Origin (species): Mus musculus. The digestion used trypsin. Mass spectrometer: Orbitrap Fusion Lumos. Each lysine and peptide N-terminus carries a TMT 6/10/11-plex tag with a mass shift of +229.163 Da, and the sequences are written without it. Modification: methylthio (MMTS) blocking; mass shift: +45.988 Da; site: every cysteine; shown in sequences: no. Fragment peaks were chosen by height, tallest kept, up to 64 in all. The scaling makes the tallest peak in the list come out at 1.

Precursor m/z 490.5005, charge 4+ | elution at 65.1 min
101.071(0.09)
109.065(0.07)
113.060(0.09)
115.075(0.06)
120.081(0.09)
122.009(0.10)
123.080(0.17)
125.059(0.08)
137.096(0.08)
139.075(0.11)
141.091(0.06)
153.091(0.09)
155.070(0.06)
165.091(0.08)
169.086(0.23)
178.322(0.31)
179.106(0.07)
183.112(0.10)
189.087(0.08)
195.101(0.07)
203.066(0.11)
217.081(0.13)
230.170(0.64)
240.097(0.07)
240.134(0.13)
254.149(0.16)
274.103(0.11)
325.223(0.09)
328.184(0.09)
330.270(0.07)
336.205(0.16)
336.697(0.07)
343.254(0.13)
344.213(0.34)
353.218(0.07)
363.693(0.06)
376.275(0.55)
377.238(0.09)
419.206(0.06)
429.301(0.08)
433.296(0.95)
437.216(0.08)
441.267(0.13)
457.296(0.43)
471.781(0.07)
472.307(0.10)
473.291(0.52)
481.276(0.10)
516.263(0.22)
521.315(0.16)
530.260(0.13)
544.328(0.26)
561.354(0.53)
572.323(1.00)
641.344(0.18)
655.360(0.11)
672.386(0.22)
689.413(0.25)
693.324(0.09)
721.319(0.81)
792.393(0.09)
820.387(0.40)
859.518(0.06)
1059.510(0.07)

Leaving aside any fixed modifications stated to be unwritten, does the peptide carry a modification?
Yes, as follows: phosphorylation on T7.

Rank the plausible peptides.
{"NLDCVVT(+79.97)GLQQGK": "firm"}

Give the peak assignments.
572.323 b3
433.296 y2
721.319 b4
230.170 tag ion
376.275 y1
561.354 y3
457.296 b2
820.387 b5
344.213 b1
544.328 a3
689.413 y4
672.386 y4-NH3
521.315 y8-H3PO4^2
693.324 a4
792.393 a5
101.071 imm Q
429.301 a2
471.781 y7-H3PO4^2
1059.510 b8-H3PO4
336.697 y4-NH3^2
859.518 y6

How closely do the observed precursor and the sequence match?
Expected m/z 490.5016; deviation -2.2 ppm.